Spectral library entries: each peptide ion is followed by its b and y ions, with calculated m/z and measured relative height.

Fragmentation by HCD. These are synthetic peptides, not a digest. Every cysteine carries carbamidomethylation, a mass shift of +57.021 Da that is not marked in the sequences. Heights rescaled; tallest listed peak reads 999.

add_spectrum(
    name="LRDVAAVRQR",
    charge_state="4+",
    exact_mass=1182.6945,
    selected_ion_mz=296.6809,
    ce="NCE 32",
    mass=[175.119,193.113,230.143,270.192,279.677,303.178,315.196,350.714,357.544,385.219,400.248,457.762,484.288,558.347,629.384],
    int=[529,90,30,160,160,190,799,999,160,909,90,60,190,20,30],
    label=["y_1","b_3(2+)","y_3(2+)","b_2","y_4(2+)","y_2","y_5(2+)","y_6(2+)","y_9(3+)","b_3","y_7(2+)","y_8(2+)","b_4","y_4","y_5"]
)

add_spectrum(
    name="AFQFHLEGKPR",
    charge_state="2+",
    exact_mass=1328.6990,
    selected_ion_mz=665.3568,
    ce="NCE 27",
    mass=[175.119,219.113,272.172,347.171,400.267,418.741,457.288,492.275,494.240,556.304,586.331,629.838,631.299,699.415,744.383,836.474,873.425,930.447,983.542,1058.542,1111.601,1155.595],
    int=[80,240,519,599,80,430,569,410,120,759,679,420,390,919,310,999,270,60,729,200,200,20],
    label=["y_1","b_2","y_2","b_3","y_3","y_7(2+)","y_4","y_8(2+)","b_4","y_9(2+)","y_5","y_10(2+)","b_5","y_6","b_6","y_7","b_7","b_8","y_8","b_9","y_9","b_10"]
)

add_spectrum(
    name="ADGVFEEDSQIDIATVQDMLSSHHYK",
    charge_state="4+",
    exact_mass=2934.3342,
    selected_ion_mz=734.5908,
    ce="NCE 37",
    mass=[147.113,187.071,244.093,310.176,343.161,447.235,490.230,584.294,619.272,623.288,671.326,672.822,723.346,758.358,758.864,815.406,863.342,871.442,1002.483,1078.432,1117.510,1245.568,1344.636,1445.684,1516.721],
    int=[302,418,999,453,511,546,209,232,186,256,267,267,372,813,360,58,105,453,430,105,743,534,232,116,93],
    label=["y_1","b_2","b_3","y_2","b_4","y_3","b_5","y_4","b_6","y_10(2+)","y_5","y_11(2+)","y_12(2+)","y_6","y_13(2+)","y_14(2+)","b_8","y_7","y_8","b_10","y_9","y_10","y_11","y_12","y_13"]
)

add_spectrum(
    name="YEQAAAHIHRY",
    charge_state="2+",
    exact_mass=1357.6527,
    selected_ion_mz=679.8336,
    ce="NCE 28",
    mass=[293.113,338.182,421.172,469.751,475.241,492.209,533.781,588.325,589.297,598.302,725.384,771.342,796.421,867.458,884.426,938.495,1021.485,1066.554],
    int=[500,333,500,166,833,166,833,500,500,999,833,333,833,833,333,833,166,500],
    label=["b_2","y_2","b_3","y_8(2+)","y_3","b_4","y_9(2+)","y_4","b_10(2+)","y_10(2+)","y_5","b_7","y_6","y_7","b_8","y_8","b_9","y_9"]
)

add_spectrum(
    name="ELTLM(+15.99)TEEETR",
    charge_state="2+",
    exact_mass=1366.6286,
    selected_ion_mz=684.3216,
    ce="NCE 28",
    mass=[175.119,243.134,276.167,344.182,405.209,456.192,457.266,512.734,534.252,563.258,604.301,619.800,663.294,705.349,764.342,911.378,1024.462,1125.509],
    int=[100,190,180,170,110,110,40,130,200,120,30,10,270,10,999,879,260,360],
    label=["y_1","b_2","y_2","b_3","y_3","y_7(2+)","b_4","y_8(2+)","y_4","y_9(2+)","b_5","y_10(2+)","y_5","b_6","y_6","y_7","y_8","y_9"]
)

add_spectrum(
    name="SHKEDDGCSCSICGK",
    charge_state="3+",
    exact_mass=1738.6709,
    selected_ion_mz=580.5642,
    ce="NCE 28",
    mass=[147.113,204.134,225.098,299.135,356.648,362.659,364.165,385.159,406.175,465.175,477.249,486.191,508.691,564.281,588.706,597.263,632.222,688.764,712.290,724.312,758.297,768.779,769.311,811.344,929.342,971.374,1016.374,1028.396],
    int=[70,370,360,60,120,130,539,130,210,490,280,180,170,769,120,140,150,60,160,759,410,120,210,999,150,80,120,60],
    label=["y_1","y_2","b_2","b_5(2+)","b_6(2+)","y_6(2+)","y_3","b_7(2+)","y_7(2+)","b_8(2+)","y_4","y_8(2+)","b_9(2+)","y_5","b_10(2+)","b_5","b_11(2+)","b_12(2+)","b_6","y_6","y_13(2+)","b_13(2+)","b_7","y_7","b_8","y_8","b_9","y_9"]
)

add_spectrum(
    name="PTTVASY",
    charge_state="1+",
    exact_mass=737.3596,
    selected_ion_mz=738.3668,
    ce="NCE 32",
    mass=[182.081,199.108,269.113,300.155,340.150,399.224,439.219,470.261,557.293],
    int=[160,440,240,999,120,599,20,260,100],
    label=["y_1","b_2","y_2","b_3","y_3","b_4","y_4","b_5","b_6"]
)

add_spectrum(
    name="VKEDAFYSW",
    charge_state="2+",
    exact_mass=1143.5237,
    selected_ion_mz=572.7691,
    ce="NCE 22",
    mass=[205.097,228.171,292.129,455.193,470.724,472.240,543.277,602.261,690.346,853.409,917.368,940.441,1045.463],
    int=[999,70,789,190,30,40,120,70,310,599,50,799,50],
    label=["y_1","b_2","y_2","y_3","b_8(2+)","b_4","b_5","y_4","b_6","b_7","y_7","b_8","y_8"]
)

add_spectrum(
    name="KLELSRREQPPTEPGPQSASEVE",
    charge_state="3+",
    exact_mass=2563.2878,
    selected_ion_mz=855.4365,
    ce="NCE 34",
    mass=[148.060,247.129,570.828,718.404,782.926,831.452,859.963,908.489,972.518,1000.458,1016.035,1051.553,1095.069,1159.590],
    int=[340,330,50,80,999,50,769,50,240,20,70,130,50,280],
    label=["y_1","y_2","b_9(2+)","b_12(2+)","b_13(2+)","b_14(2+)","b_15(2+)","b_16(2+)","b_17(2+)","y_10","b_18(2+)","b_19(2+)","b_20(2+)","b_21(2+)"]
)